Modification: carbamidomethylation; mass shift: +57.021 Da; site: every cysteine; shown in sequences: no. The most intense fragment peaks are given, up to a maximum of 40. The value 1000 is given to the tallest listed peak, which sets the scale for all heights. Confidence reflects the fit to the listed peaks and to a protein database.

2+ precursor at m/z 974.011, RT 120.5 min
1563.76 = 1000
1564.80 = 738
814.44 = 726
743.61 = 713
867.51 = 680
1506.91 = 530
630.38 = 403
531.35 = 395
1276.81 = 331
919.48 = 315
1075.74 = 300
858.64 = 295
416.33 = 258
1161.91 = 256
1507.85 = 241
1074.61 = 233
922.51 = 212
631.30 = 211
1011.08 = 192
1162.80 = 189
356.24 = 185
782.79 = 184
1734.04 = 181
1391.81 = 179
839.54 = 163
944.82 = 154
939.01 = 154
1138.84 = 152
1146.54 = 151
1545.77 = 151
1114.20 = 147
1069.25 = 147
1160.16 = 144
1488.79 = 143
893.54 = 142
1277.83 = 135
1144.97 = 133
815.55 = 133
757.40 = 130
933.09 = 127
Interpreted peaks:
  416.33 y4
  531.35 y5 +D
  630.38 y6 +V
  743.61 y7 +L
  814.44 y8 +A
  1074.61 y10 +LF
  1161.91 y11 +S
  1276.81 y12 +D
  1391.81 y13 +D
  1506.91 y14 +N[+0.9840]
  1563.76 y15 +G
  782.79 y15++
  1734.04 y17 +GI
  867.51 y17++
  1488.79 y14-H2O
  1545.77 y15-H2O
  858.64 y17-H2O++
  356.24 a4
  631.30 y6 isotope
  815.55 y8 isotope
  1162.80 y11 isotope
  1277.83 y12 isotope
  1507.85 y14 isotope
  1564.80 y15 isotope
Ranking:
- NVGIGN[+0.9840]DDSLFALVDGIVK, probability 0.95
Elemental formula: C86H139N21O30; Matched intensity: 75%; Bond coverage: 12 of 18; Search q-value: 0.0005; From protein: Large ribosomal subunit protein bL27 (rpmA, Q601F3); Protein's organism: Mesomycoplasma hyopneumoniae; Measured neutral mass: 1946.007 Da

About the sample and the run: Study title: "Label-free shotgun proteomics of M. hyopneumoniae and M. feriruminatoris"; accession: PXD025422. The study covers Mesomycoplasma hyopneumoniae 232 and Mycoplasma feriruminatoris. Sample conditions: strain: 232; material: cells; medium: Hayflick medium without glucose with 0.5% sodium pyruvate; time: 48 h growth. The peptides come from proteins digested with trypsin. Instrument: LTQ Orbitrap Velos, CID. Low-resolution MS/MS; allow 0.5 m/z on fragment masses.